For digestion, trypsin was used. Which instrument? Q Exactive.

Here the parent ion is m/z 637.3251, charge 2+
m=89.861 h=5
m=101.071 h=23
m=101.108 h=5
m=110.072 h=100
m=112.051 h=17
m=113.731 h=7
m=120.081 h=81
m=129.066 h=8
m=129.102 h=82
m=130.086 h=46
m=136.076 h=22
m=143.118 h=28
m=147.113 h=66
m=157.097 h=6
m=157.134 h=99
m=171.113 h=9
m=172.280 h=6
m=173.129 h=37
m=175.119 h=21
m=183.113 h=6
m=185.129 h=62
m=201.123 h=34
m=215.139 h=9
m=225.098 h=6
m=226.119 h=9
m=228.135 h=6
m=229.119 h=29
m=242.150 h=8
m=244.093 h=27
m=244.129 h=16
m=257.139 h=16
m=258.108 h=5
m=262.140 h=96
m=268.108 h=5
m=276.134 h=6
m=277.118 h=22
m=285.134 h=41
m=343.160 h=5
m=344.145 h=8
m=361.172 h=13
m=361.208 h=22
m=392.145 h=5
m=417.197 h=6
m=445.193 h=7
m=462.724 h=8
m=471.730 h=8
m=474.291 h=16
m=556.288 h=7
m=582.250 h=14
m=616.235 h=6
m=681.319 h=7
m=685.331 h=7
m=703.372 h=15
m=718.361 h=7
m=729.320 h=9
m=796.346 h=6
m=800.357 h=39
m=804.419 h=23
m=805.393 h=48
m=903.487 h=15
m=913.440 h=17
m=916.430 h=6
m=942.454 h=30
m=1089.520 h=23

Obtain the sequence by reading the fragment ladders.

Precursor: m/z 637.3251; charge: 2+; neutral mass: 1272.636 Da.

Reading from the C-terminal end, the y series starts at water plus a proton (19.018):
y1 147.113: +128.095 = K
y2 262.140: +115.027 = D
y3 361.208: +99.068 = V
y4 474.291: +113.083 = L/I
y6 718.361: +244.070 = a mass that would fit D + E, or M(+15.99) + P
y7 805.393: +87.032 = S
y8 942.454: +137.061 = H
y9 1089.520: +147.066 = F
Remainder from the last y ion to MH+: 184.12 = a mass that would fit A + L/I

From the N-terminus, the b series, with one proton (1.007) as its origin:
b2 185.129: +184.122 = a mass that would fit A + L/I
b(n) 556.288: +371.159 = an unassigned stretch
b(n) 685.331: +129.043 = E
b(n) 800.357: +115.026 = D
b(n) 913.440: +113.083 = L/I
Final b -> MH+ less water: 342.19 = a mass that would fit R + W

What the steps support is (184.122 Da)FHSEDLVDK; they leave the rest open. Mass does not tell L from I, so L stands for either.

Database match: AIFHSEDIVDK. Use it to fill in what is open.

- AI: calculated 184.121, observed 184.122
Calculated mass 1272.635 Da; observed 1272.636 Da.

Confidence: confident
Ion assignments: immonium K (101.108), immonium H (110.072), immonium F (120.081), y1-18 (129.102), y1-17 (130.086), y1 (147.113), a2 (157.134), b2 (185.129), int. DI-28 (201.123), int. HS (225.098), int. DI (229.119), y2-18 (244.129), int. FH-28 (257.139), y2 (262.140), int. FH (285.134), y3 (361.208), int. SEDI (445.193), y8-18^2 (462.724), y8^2 (471.730), y4 (474.291), b5 (556.288), b6 (685.331), y6 (718.361), b7 (800.357), y7 (805.393), b8 (913.440), y8 (942.454), y9 (1089.520)